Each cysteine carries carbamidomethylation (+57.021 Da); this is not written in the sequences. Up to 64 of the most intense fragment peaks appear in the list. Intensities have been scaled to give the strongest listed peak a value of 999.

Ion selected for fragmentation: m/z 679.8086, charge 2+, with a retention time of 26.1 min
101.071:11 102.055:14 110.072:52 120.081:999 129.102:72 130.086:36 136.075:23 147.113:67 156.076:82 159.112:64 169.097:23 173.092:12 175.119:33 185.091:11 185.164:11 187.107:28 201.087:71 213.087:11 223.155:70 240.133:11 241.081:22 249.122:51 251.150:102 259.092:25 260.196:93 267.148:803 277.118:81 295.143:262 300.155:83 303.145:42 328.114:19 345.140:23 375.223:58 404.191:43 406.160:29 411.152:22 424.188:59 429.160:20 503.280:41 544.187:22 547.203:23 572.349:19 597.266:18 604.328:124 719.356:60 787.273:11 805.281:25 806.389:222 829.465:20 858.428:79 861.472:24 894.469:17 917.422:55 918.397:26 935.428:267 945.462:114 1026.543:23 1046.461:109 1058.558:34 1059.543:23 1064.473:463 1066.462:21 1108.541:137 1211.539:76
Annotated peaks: 147.113: y1+ | 260.196: y2+ | 375.223: y3+ | 503.280: y4+ | 604.328: y5+ | 719.356: y6+ | 806.389: y7+ | 935.428: y8+ | 1064.473: y9+ | 1211.539: y10+ | 295.143: b2+ | 424.188: b3+ | 129.102: y1-H2O+ | 130.086: y1-NH3+ | 917.422: y8-H2O+ | 918.397: y8-NH3+ | 1046.461: y9-H2O+ | 597.266: y10-H2O++ | 267.148: a2+ | 241.081: int(EE-H2O) | 249.122: int(FE-CO) | 259.092: int(EE) | 277.118: int(FE) | 345.140: int(DTQ) | 406.160: int(FEE) | 101.071: imm. Q | 102.055: imm. E | 120.081: imm. F
Best candidate: FFEESDTQDLK
Est. probability: 0.99
Intensity explained: 74%
Bonds covered: 10 of 10
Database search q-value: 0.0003
Order taken from the database: none

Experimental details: Salivary glands of four mature females per species dissected, sonicated in extraction buffer, centrifuged; reduced, alkylated, 2D Clean-Up Kit, in-solution trypsin digestion; nanoLC-ESI Q Exactive Plus, positive mode. Conditions of this sample: material: salivary glands (mature females); extract: soluble protein, trypsin digest. Peptides were generated by digestion with trypsin. Spectra from Q Exactive Plus.